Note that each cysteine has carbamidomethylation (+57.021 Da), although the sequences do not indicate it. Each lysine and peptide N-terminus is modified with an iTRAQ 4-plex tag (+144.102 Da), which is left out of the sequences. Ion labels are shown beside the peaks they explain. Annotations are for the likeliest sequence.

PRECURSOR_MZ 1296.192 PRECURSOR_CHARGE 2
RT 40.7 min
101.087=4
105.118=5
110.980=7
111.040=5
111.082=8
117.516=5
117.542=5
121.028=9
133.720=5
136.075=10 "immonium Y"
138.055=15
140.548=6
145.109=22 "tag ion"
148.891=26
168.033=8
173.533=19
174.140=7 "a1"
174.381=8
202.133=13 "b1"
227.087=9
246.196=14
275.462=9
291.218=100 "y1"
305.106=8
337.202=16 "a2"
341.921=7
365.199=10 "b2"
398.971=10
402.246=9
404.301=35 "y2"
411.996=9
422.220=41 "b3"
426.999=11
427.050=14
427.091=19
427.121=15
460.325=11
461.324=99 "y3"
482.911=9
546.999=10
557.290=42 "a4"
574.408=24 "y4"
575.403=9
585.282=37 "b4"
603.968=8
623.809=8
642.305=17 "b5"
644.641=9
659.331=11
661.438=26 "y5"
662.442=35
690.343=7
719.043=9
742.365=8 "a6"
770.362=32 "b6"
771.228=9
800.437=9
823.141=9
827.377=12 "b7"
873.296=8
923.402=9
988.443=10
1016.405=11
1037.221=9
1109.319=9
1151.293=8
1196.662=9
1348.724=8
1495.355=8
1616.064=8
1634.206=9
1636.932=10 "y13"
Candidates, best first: {"GYGYGQGAGTLSTDKGESLGIK": "99%"}
Modified residues: only the fixed ones; Intensity explained: 51%; Bonds covered: 13 of 21; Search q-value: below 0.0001

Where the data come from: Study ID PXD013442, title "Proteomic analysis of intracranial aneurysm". Biological source: Homo sapiens. The sample: material: brain vessel tissue; groups in itraq mix: control and three intracranial aneurysm subgroups (pooled). The protease used was trypsin. For these measurements the instrument was LTQ Orbitrap and fragmentation was done by HCD.